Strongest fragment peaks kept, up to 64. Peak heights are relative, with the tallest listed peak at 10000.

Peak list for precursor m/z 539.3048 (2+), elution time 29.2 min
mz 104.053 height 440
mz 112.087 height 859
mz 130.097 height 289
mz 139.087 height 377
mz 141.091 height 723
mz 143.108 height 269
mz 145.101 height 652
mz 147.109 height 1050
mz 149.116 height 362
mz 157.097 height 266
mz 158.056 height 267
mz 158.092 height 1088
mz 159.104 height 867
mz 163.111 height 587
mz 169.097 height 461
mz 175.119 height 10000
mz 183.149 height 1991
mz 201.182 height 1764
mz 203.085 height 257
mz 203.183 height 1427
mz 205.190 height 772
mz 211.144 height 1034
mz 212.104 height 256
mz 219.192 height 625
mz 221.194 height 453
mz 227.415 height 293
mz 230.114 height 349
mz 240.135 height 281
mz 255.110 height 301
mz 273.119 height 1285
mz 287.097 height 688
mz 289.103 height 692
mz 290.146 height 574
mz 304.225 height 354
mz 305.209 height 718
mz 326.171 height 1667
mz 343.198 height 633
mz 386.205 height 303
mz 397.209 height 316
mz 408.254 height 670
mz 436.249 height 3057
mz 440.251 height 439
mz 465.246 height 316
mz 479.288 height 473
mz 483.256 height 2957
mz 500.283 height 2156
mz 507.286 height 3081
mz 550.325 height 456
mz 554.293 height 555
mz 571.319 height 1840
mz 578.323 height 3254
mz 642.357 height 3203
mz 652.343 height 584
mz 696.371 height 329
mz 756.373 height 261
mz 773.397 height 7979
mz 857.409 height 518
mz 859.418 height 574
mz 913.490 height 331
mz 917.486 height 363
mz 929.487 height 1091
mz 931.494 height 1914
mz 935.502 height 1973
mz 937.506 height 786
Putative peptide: [iTRAQ8plex]-MAAPIDR [near certain, 99%]
Modifications: an iTRAQ 8-plex tag on the N-terminus; Monoisotopic mass: 1076.5955 Da; Precursor error: -0.4 ppm; Intensity explained: 55%; Bond coverage: 5 of 6; Precursor neutral mass: 1076.595 Da; Order taken from the database: P4-I5
Peaks accounted for: 175.119 is y1; 290.146 is y2; 500.283 is y4; 571.319 is y5; 642.357 is y6; 436.249 is b1; 507.286 is b2; 578.323 is b3; 158.092 is y1-NH3; 273.119 is y2-NH3; 386.205 is y3-NH3; 483.256 is y4-NH3; 554.293 is y5-NH3; 408.254 is a1; 169.097 is AP internal; 183.149 is PI-CO internal; 211.144 is PI internal; 240.135 is AAP internal; 326.171 is PID internal; 397.209 is APID internal; 104.053 is Imm-M; 112.087 is Imm-R-NH3

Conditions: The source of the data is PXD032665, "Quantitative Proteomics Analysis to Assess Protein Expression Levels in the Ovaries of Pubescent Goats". Sample from Capra hircus. The sample: strain: Anhui white goat; material: ovary; itraq mix: prepubertal and pubertal ovaries. Proteins were digested with trypsin. Spectra were acquired on Q Exactive HF.